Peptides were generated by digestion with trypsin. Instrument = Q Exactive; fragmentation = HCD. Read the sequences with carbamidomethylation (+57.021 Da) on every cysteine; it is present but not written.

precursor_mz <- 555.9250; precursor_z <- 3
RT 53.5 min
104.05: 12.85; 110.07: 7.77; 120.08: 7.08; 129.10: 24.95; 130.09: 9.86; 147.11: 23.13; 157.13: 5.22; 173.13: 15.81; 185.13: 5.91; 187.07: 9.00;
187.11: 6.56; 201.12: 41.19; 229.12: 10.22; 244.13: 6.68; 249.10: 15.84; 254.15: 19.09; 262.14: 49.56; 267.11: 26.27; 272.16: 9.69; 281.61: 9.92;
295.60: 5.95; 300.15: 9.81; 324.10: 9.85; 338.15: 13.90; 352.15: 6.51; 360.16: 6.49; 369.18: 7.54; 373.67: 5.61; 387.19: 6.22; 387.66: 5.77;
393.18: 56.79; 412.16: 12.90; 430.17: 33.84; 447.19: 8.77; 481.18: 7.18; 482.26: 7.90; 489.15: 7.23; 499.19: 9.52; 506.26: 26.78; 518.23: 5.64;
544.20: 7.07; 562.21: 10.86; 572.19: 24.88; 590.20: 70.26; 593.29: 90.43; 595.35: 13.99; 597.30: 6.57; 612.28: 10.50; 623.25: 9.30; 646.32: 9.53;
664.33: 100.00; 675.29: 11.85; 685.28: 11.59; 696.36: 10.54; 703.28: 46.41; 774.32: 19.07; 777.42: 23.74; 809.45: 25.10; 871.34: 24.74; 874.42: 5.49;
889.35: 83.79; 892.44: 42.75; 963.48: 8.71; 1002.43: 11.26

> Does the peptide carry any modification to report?
Nope.

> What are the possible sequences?
1. EHYCLADLASLMDK 99%

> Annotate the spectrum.
immonium M (104.05), immonium H (110.07), y(1)-H2O (129.10), y(1)-NH3 (130.09), y(1) (147.11), int. LA-CO (157.13), int. SL-CO (173.13), int. LA (185.13), int. AD (187.07), int. SL (201.12), int. DL (229.12), y(2)-H2O (244.13), b(2)-H2O (249.10), int. LAS-H2O (254.15), y(2) (262.14), b(2) (267.11), int. LAS (272.16), b(4)++ (295.60), int. LAD (300.15), int. YC (324.10), b(5)++ (352.15), int. LMD (360.16), int. DLAS (387.19), b(6)++ (387.66), y(3) (393.18), b(3)-H2O (412.16), b(3) (430.17), int. SLMD (447.19), y(4) (506.26), a(4) (562.21), b(4)-H2O (572.19), b(4) (590.20), y(5) (593.29), y(6)-H2O (646.32), y(6) (664.33), a(5) (675.29), b(5)-H2O (685.28), b(5) (703.28), b(6) (774.32), y(7) (777.42), b(7)-H2O (871.34), y(8)-H2O (874.42), b(7) (889.35), y(8) (892.44), y(9) (963.48), b(8) (1002.43)

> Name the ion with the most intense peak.
Peak m/z 664.33 -> y(6): the last 6 residues (ASLMDK), charge 1+.

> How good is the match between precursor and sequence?
Error in ppm: -0.4 (calculated m/z 555.9252).

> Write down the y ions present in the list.
y1, y2, y3, y4, y5, y6, y7, y8 and y9.

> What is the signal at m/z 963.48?
Peak m/z 963.48 -> y(9): the last 9 residues (ADLASLMDK), charge 1+.